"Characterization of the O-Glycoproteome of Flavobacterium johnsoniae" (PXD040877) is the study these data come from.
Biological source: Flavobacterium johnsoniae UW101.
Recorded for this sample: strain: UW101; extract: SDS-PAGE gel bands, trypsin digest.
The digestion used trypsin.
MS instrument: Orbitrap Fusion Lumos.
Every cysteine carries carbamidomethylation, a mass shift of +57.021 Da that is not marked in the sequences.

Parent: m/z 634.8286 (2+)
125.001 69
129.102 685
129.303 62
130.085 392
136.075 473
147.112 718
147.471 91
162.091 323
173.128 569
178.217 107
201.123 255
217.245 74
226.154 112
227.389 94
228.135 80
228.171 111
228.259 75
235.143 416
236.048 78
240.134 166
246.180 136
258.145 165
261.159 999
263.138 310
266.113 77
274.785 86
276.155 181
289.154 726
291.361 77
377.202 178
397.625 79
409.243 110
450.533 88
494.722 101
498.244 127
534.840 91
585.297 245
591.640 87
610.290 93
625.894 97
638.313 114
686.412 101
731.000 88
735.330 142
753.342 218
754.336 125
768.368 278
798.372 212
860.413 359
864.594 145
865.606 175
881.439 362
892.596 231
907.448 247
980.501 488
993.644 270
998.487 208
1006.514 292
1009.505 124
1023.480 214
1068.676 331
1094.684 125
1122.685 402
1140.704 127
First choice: [Delta:H(2)C(2)]-VYVKDNDYVK
Estimated confidence: 0.60
Next best: none found
Marked peaks:
mz,ion
129.102,y1-H2O
130.085,y1-NH3
136.075,imm(Y)
147.112,y1
228.171,y2-H2O
246.180,y2
261.159,a2
289.154,b2
409.243,y3
638.313,y5
735.330,y6-H2O
753.342,y6
860.413,b7
881.439,y7
980.501,y8
1023.480,b8